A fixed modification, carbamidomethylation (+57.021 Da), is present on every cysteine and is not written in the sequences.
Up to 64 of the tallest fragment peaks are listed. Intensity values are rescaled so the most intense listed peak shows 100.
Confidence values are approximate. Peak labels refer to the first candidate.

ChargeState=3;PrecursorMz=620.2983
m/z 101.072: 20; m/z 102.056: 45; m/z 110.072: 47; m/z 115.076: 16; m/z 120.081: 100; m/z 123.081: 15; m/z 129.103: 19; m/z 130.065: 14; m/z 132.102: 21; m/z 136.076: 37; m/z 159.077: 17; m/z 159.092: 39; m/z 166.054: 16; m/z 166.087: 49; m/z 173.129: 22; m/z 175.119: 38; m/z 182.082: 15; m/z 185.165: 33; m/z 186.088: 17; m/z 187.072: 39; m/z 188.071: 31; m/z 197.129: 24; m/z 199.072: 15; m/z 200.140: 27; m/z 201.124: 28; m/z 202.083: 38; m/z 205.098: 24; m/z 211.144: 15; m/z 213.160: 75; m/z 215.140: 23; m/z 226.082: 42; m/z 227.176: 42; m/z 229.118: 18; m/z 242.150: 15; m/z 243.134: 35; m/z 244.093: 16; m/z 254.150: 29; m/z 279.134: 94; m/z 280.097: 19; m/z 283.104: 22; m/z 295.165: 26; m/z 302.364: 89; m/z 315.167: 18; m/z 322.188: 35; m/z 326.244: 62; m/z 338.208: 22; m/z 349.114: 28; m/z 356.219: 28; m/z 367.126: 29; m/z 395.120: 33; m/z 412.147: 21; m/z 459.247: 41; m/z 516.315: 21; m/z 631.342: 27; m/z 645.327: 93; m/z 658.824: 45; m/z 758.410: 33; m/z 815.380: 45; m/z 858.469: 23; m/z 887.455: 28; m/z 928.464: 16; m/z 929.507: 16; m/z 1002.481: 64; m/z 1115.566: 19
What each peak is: 120.08 [imm F], 645.33 [y4], 1002.48 [y7], 110.07 [imm H], 102.06 [a1], 658.82 [y10^2], 226.08 [b2-H2O], 459.25 [y3], 159.09 [imm W], 175.12 [y1], 322.19 [y2], 758.41 [y5], 887.46 [y6], 283.10 [b3-H2O], 412.15 [b4-H2O], 1115.57 [y8], 315.17 [ISN internal], 244.09 [b2]
Matches:
1. ENGEISNLDEIWHFR | 0.80
2. ENGELSNLDEIWHFR | 0.20
The I/L forms fit the peaks equally well.
Precursor neutral mass: 1857.873 Da

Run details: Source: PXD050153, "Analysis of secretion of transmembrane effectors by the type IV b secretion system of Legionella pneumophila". The biological material was derived from Legionella pneumophila. Enzyme used for proteolysis: trypsin. Acquisition details: instrument Q Exactive, fragmentation HCD.